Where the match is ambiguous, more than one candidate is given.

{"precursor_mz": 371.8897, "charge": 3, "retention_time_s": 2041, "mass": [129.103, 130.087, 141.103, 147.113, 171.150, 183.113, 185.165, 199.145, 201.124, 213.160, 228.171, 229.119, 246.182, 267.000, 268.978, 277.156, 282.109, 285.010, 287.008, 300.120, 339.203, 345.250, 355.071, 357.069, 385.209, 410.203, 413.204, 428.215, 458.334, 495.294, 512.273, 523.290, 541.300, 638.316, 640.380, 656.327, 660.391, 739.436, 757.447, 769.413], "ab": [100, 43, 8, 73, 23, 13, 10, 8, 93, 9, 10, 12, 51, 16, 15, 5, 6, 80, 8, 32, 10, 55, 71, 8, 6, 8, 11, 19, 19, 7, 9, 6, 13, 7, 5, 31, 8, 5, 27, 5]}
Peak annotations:
129.10,y(1)-H2O
130.09,y(1)-NH3
147.11,y(1)
171.15,internal VV-CO
185.17,internal IV-CO
199.15,internal VV
201.12,a(2)
213.16,internal IV
228.17,y(2)-H2O
229.12,b(2)
246.18,y(2)
282.11,internal PSN(deam)-H2O
300.12,internal PSN(deam)
339.20,b(3)-H2O
345.25,y(3)
385.21,b(7)++
413.20,internal PSN(deam)I
428.22,internal KPSN(deam)
458.33,y(4)
512.27,internal PSN(deam)IV
523.29,b(5)-H2O
541.30,b(5)
638.32,b(6)-H2O
656.33,b(6)
660.39,y(6)
739.44,y(7)-H2O
757.45,y(7)
769.41,b(7)
Leading candidate: DLKPSN(deam)IVVK
Probability: 99%
Close rivals: n/a
Calculated monoisotopic mass: 1112.6441 Da | Precursor mass error: +2.8 ppm | Intensity explained: 74% | Backbone bonds with an ion: 8 of 9 | Residues the ladder does not order: D1-L2

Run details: Biological source: Homo sapiens. Protease: trypsin. For these spectra the fragmentation method was HCD.